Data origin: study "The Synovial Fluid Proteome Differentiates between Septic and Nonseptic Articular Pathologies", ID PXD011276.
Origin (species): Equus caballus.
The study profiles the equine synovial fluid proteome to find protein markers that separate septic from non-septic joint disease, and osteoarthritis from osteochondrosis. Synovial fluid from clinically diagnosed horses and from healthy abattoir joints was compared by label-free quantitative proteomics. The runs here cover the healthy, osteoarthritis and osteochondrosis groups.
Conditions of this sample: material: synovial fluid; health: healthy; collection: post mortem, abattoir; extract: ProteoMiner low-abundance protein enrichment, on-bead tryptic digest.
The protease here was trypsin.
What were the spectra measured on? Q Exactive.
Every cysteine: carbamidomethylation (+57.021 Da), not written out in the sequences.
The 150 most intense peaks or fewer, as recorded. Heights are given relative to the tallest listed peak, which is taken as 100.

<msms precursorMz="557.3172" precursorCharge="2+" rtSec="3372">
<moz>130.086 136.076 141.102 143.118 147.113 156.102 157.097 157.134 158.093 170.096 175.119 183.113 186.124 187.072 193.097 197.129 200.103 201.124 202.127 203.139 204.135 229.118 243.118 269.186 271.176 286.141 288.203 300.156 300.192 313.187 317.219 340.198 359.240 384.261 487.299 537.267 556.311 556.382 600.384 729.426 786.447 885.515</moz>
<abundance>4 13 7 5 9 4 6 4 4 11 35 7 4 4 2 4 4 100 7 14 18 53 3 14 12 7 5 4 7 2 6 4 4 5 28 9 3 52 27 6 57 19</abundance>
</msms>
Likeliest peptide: DLVGELGAAIR, 0.99
Calculated monoisotopic mass: 1112.6190 Da
Precursor error: +0.8 ppm
Share of listed intensity explained: 66%
Backbone bonds with an ion: 8 of 10
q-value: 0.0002
Residues whose order the peaks leave open: D1-L2, G7-A8
Interpreted peaks: 157.10 = internal VG, 158.09 = y1-NH3, 175.12 = y1, 187.07 = internal GE, 200.10 = internal GAA, 201.12 = a2, 202.13 = a2 13C, 229.12 = b2, 271.18 = y2-NH3, 286.14 = internal VGE, 288.20 = y2, 300.16 = internal GEL, 300.19 = a3, 313.19 = internal LGAA, 359.24 = y3, 487.30 = y5, 600.38 = y6, 729.43 = y7, 786.45 = y8, 885.52 = y9